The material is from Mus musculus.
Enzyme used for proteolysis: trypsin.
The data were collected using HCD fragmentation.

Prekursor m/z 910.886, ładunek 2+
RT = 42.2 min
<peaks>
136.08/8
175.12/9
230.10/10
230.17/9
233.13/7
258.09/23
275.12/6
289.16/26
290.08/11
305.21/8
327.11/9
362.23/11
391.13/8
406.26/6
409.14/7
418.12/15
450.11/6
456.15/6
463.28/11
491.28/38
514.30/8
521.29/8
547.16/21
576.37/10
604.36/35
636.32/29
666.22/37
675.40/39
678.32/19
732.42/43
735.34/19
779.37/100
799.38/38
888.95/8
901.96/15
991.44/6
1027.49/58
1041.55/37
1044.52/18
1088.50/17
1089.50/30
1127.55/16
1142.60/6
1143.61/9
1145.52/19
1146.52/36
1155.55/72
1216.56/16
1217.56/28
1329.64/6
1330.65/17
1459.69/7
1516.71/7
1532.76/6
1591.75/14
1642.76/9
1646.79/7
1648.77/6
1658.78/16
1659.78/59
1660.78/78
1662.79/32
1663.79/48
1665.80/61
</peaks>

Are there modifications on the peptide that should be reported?
Yes. Modification list: a TMTpro tag on the N-terminus, carbamidomethylation on C9 and carbamidomethylation on C10.

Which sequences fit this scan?
[TMTpro]-TDDYLDQPC[Carbamidomethyl]C[Carbamidomethyl]ET (confidence 99%)

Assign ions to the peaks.
imm. Y	136.08
cleaved tag	305.21
y3-H2O	391.13
b1	406.26
y3	409.14
b2	521.29
b3	636.32
y5	666.22
b4	799.38
b6	1027.49
a7	1127.55
b7	1155.55

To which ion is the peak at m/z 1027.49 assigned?
m/z 1027.49: b6, the first 6 residues (TDDYLD), charge 1+.

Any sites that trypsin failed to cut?
Missed sites: 0.

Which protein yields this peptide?
Rab GDP dissociation inhibitor beta (Gdi2, Q61598), residues 194 to 205.

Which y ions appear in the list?
y3 and y5.